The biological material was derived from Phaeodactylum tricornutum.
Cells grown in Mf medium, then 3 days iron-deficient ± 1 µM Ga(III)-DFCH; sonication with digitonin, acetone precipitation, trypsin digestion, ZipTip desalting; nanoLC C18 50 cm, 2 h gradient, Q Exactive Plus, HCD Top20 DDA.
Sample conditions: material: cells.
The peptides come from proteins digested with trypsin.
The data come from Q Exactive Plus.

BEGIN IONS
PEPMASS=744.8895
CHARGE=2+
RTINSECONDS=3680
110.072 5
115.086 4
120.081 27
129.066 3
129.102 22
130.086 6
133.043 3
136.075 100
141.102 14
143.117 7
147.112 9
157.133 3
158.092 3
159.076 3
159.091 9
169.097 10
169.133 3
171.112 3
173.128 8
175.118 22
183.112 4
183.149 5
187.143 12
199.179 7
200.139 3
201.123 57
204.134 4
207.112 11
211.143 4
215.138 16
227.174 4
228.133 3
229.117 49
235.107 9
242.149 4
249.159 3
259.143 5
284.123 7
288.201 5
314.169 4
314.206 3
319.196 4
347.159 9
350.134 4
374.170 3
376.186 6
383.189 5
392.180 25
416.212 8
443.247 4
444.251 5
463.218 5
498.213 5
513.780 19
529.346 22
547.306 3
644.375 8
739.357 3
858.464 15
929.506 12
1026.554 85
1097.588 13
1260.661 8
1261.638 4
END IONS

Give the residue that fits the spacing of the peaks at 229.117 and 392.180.
Between the peaks lies a gap of 163.063, matching tyrosine (Y), for which the residue mass is 163.063.

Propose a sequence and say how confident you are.
DIYAPADVDQIIR
Conf.: very high

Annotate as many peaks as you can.
136.08 imm Y, 1026.55 y9, 201.12 a2, 229.12 b2, 392.18 b3, 529.35 y4, 175.12 y1, 513.78 y9++, 858.46 y7, 141.10 internal AP-CO, 1097.59 y10, 929.51 y8, 207.11 internal YA-CO, 169.10 internal AP, 235.11 internal YA, 644.38 y5, 1260.66 y11, 284.12 internal PAD, 199.18 internal II-CO, 463.22 b4, 288.20 y2, 383.19 internal PADV, 227.17 internal II, 242.15 internal QI, 374.17 b3-H2O, 158.09 y1-NH3

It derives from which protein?
Uncharacterized protein (PHATRDRAFT_45205, B7FWU2), residues 163 to 175.

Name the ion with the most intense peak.
What appears at m/z 136.075 is imm Y, namely the immonium ion of tyrosine.

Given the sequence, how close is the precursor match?
The expected m/z is 744.8883, making the error +1.6 ppm.

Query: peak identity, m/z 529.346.
m/z 529.346: y4, the last 4 residues (QIIR), charge 1+.